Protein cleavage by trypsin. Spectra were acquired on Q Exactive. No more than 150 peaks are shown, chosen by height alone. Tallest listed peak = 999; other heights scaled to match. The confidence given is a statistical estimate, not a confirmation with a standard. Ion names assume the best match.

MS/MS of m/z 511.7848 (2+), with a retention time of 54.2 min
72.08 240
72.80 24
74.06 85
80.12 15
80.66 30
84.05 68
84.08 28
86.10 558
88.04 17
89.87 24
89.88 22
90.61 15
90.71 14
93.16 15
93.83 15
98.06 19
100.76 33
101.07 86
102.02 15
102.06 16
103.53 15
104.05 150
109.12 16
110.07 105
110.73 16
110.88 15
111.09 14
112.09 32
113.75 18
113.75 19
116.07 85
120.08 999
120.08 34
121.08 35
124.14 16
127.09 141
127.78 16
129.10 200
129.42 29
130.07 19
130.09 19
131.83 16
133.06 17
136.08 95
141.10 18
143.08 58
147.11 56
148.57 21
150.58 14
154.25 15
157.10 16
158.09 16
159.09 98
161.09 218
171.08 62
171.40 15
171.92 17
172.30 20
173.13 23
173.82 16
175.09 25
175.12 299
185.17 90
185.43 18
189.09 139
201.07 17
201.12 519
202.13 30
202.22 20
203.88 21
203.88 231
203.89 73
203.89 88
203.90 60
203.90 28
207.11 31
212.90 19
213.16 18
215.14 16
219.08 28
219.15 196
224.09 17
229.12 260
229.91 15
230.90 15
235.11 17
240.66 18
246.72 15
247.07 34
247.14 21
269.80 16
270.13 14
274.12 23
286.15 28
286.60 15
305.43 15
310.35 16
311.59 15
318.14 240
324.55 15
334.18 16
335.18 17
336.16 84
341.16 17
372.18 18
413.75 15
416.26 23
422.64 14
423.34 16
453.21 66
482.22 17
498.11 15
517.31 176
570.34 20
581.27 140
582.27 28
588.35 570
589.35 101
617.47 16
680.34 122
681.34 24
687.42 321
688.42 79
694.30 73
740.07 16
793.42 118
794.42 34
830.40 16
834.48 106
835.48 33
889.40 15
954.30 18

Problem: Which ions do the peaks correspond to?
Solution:
ion	m/z
imm. F	120.08
y5	588.35
imm. L/I	86.10
y6	687.42
y1	175.12
imm. V	72.08
b3-H2O	318.14
a2	161.09
internal-FV-CO	219.15
y4	517.31
b2	189.09
y7	834.48
y5 iso1	589.35
imm. Q	101.07
a1	74.06
b3	336.16
y6 iso1	688.42
imm. Q-NH3	84.05
b2-H2O	171.08
imm. F iso1	121.08
y7 iso1	835.48
imm. R-NH3	112.09
internal-SF-CO	207.11
y2-NH3	286.15
y3	416.26
internal-FV	247.14
y5-H2O	570.34
internal-SF	235.11
internal-TL	215.14
internal-SFV	334.18
y1-NH3	158.09

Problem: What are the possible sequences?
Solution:
1. TSFVATLQR 0.99
Further peaks fit a co-eluting peptide: DILVQYDR, charge 2, m/z 511.27; its peaks: b2 229.12, y3 453.21, y4 581.27, y5 680.34, y6 793.42